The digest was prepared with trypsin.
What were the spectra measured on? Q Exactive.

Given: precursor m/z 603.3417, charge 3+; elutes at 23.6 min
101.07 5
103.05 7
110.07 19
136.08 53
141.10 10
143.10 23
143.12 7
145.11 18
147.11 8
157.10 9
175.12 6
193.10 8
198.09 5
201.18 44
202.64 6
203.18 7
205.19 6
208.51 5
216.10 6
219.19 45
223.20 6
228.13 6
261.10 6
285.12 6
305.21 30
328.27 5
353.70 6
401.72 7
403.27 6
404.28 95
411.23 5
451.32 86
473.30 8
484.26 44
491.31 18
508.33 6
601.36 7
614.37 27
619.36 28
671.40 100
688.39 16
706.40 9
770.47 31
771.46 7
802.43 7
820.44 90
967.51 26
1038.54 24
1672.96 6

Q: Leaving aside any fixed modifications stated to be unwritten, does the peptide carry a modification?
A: Yes, it has an iTRAQ 8-plex tag on the N-terminus and an iTRAQ 8-plex tag on K11.

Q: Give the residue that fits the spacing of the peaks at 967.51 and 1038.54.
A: A residue mass of 71.04, that of alanine (A), matches the observed gap of 71.03.

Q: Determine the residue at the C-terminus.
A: The residue is lysine (K).

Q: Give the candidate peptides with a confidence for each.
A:
1. [iTRAQ8plex]-VSQSNFAVGYK[iTRAQ8plex] | 0.99

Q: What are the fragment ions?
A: 101.07 -> immonium Q, 136.08 -> immonium Y, 157.10 -> internal-VG, 198.09 -> internal-SQ-H2O, 216.10 -> internal-SQ, 228.13 -> internal-AVG, 305.21 -> whole tag, 404.28 -> b1, 451.32 -> y1, 473.30 -> b2-H2O, 491.31 -> b2, 601.36 -> b3-H2O, 614.37 -> y2, 619.36 -> b3, 671.40 -> y3, 688.39 -> b4-H2O, 706.40 -> b4, 770.47 -> y4, 802.43 -> b5-H2O, 820.44 -> b5, 967.51 -> b6, 1038.54 -> b7

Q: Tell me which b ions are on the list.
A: b1, b2, b3, b4, b5, b6 and b7.

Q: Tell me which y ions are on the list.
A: y1, y2, y3 and y4.

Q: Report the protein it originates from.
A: Non-selective voltage-gated ion channel VDAC1 (VDAC1, R9RIF4), residues 164 to 174.

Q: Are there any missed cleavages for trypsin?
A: No site was missed.